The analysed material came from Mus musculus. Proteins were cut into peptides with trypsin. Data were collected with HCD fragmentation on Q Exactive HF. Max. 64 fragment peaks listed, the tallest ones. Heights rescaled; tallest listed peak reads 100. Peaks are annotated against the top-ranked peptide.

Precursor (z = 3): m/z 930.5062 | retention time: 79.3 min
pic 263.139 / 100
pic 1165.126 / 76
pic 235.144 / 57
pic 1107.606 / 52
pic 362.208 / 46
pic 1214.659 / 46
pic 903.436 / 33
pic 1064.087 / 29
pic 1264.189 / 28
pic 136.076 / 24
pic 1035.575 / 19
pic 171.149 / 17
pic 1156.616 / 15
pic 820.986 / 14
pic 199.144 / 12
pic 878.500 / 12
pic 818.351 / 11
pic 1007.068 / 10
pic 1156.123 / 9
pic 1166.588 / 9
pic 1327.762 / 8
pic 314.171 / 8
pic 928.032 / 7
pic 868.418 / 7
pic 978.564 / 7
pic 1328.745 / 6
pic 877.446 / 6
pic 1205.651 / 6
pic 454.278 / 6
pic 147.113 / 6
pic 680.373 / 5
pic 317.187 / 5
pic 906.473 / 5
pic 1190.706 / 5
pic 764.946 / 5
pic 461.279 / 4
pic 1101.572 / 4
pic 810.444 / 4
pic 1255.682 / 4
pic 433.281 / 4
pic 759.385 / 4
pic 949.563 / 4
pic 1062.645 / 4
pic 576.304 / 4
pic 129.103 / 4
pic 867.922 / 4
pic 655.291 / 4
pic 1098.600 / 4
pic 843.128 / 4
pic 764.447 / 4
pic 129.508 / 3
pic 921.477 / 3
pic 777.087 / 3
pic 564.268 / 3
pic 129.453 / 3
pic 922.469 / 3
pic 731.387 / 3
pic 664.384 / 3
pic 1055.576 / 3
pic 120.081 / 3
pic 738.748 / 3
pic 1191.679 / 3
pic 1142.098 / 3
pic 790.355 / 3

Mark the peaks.
* 147.11 = y1 +K
* 454.28 = y4 +GHL
* 680.37 = y6 +PE
* 949.56 = y8 +RL
* 1062.65 = y9 +I
* 1190.71 = y10 +Q
* 1327.76 = y11 +H
* 664.38 = y11(2+)
* 764.45 = y13(2+) +TV
* 820.99 = y14(2+) +L
* 878.50 = y15(2+) +D
* 928.03 = y16(2+) +V
* 978.56 = y17(2+) +T
* 1007.07 = y18(2+) +G
* 1035.58 = y19(2+) +G
* 1064.09 = y20(2+) +G
* 1107.61 = y21(2+) +S
* 1165.13 = y22(2+) +D
* 1214.66 = y23(2+) +V
* 1264.19 = y24(2+) +V
* 843.13 = y24(3+)
* 263.14 = b2 +YV
* 362.21 = b3 +V
* 461.28 = b4 +V
* 576.30 = b5 +D
* 1055.58 = b20(2+)
* 129.10 = y1-H2O
* 1098.60 = y21-H2O(2+)
* 1156.12 = y22-H2O(2+)
* 1156.62 = y22-NH3(2+)
* 1205.65 = y23-H2O(2+)
* 1255.68 = y24-NH3(2+)
* 235.14 = a2
* 433.28 = a4
* 171.15 = int(VV-CO)
* 199.14 = int(VV)
* 314.17 = int(VVD)
* 136.08 = Y immonium
* 764.95 = y13(2+) 13C

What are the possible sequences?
{"YVVVDSGGGTVDLTVHQIRLPEGHLK": "99%"}